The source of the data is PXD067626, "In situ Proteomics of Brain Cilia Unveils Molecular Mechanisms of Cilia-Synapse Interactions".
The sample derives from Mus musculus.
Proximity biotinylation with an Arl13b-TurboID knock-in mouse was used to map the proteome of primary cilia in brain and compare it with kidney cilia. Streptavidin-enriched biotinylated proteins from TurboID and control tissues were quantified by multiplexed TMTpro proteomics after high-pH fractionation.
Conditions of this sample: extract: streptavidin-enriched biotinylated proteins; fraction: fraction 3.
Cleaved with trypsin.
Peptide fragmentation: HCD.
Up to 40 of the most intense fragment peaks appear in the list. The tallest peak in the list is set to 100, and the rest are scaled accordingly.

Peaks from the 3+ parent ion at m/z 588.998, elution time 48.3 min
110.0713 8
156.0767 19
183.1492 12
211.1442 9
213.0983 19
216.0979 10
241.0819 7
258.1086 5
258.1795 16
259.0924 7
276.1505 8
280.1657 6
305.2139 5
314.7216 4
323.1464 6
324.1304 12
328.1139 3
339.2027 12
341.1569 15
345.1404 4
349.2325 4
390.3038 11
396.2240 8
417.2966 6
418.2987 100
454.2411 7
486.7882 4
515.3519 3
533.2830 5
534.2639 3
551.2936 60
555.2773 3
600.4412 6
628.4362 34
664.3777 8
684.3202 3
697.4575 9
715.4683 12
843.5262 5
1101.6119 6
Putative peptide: [TMTpro]-IPLSQEEIPLQGH
Match confidence: very high
Monoisotopic mass: 1763.9742 Da; Backbone bonds with an ion: 11 of 12; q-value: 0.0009; Source protein: Methylcrotonoyl-CoA carboxylase subunit alpha, mitochondrial (Mccc1, Q99MR8); Organism: Mus musculus; Specificity: one end was not made by the enzyme; Residues whose order the peaks leave open: none
Explained peaks:
mz,ion
110.0713,imm H
156.0767,y1
183.1492,int PL-CO
211.1442,int PL
213.0983,y2
216.0979,int SQ
241.0819,int EE-H2O
258.1086,int QE
259.0924,int EE
276.1505,y5 2+
305.2139,intact tag
323.1464,y3-H2O
324.1304,y3-NH3
339.2027,int PLQ
341.1569,y3
345.1404,int SQE
390.3038,a1
396.2240,int PLQG
418.2987,b1
454.2411,y4
515.3519,b2
534.2639,y5-NH3
551.2936,y5
555.2773,int PLSQE
600.4412,a3
628.4362,b3
664.3777,y6
684.3202,int PLSQEE
697.4575,b4-H2O
715.4683,b4
843.5262,b5
1101.6119,b7